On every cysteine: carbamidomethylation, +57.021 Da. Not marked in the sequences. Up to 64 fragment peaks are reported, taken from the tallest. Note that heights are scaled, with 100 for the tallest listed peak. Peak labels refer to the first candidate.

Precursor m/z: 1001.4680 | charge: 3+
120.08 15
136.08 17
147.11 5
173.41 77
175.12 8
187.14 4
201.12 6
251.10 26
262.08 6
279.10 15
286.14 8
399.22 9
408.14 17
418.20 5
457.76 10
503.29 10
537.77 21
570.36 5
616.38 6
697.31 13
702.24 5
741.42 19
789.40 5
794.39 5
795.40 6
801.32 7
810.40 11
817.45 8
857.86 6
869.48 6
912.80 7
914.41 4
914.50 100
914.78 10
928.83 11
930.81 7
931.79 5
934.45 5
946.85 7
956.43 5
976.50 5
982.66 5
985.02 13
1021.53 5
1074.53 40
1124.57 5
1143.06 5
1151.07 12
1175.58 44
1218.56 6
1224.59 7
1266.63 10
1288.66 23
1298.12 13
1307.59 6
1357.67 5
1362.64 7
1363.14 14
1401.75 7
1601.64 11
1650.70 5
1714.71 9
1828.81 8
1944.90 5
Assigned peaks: 175.12 is y1 | 503.29 is y5 | 616.38 is y6 | 817.45 is y8 | 914.50 is y9 | 457.76 is y9^2+ | 1074.53 is y10 | 537.77 is y10^2+ | 1175.58 is y11 | 1288.66 is y12 | 1401.75 is y13 | 985.02 is y18^2+ | 1151.07 is y20^2+ | 1224.59 is y21^2+ | 1298.12 is y22^2+ | 1362.64 is y23^2+ | 279.10 is b2 | 408.14 is b3 | 702.24 is b5 | 1601.64 is b12 | 801.32 is b12^2+ | 1714.71 is b13 | 857.86 is b13^2+ | 914.41 is b14^2+ | 976.50 is y18-NH3^2+ | 251.10 is a2 | 262.08 is int TC | 120.08 is immonium F | 136.08 is immonium Y | 1363.14 is y23^2+ M+1
Leading candidate: DYEFM(ox)W(diox)NPHLGYILTCPSNLGTGLR (prob. 85%)
PTMs: oxidation on M5 and dioxidation on W6
Calculated mass: 3001.3739 Da
Mass error: +2.8 ppm
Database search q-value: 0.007
From protein: Creatine kinase B-type (CKB, P12277)
Protein positions: 268-292
Measured neutral mass: 3001.382 Da

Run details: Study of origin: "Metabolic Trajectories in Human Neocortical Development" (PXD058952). Sample species: Homo sapiens. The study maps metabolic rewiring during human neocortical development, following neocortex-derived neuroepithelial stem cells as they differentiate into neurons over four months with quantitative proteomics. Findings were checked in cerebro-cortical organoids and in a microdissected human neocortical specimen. Cleavage enzyme: trypsin. MS2 spectra: HCD, acquired on Orbitrap Fusion.